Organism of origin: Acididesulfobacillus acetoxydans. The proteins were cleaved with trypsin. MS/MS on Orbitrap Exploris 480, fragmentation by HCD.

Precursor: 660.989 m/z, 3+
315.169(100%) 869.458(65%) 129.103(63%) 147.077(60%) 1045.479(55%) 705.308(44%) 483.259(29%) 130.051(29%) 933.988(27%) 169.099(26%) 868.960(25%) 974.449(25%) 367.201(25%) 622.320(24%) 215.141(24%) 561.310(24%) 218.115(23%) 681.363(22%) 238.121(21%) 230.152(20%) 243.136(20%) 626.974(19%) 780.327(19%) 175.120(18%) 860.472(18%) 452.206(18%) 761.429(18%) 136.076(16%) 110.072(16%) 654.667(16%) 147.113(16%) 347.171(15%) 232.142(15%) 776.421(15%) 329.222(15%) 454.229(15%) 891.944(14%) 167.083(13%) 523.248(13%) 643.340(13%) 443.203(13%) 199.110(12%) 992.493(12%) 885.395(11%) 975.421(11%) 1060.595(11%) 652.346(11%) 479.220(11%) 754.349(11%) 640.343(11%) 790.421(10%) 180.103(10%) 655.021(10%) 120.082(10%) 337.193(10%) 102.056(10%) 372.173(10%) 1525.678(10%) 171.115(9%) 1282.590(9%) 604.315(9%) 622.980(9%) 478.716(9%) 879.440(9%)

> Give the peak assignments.
147.077 y1 +Q; 218.115 y2 +A; 315.169 y3 +P; 483.259 y5 +PA; 681.363 y7 +PT; 372.173 b3 +YAH; 705.308 b6 +GFE; 452.206 b8²⁺ +PT; 974.449 b9 +A; 1045.479 b10 +A; 523.248 b10²⁺; 130.051 y1-NH3; 885.395 b8-H2O; 443.203 b8-H2O²⁺; 478.716 b9-H2O²⁺; 1282.590 b13-H2O; 367.201 internal-APTP; 102.056 immonium E; 110.072 immonium H; 120.082 immonium F; 136.076 immonium Y

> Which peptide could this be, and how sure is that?
YAHGFEPTAAPSAPTPAPAQ (prob. 99%)

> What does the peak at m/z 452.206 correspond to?
The peak at m/z 452.206 is assigned to b8²⁺, which represents the first 8 residues (YAHGFEPT), charge 2+.

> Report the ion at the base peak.
At m/z 315.169 the ion is y3, which denotes the last 3 residues (PAQ), charge 1+.

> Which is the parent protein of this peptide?
peptidylprolyl isomerase (DEACI_0531, A0A8S0XV02), residues 304 to 323 (not unique: other genes encoding it, 1).

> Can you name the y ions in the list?
y1, y2, y3, y5 and y7.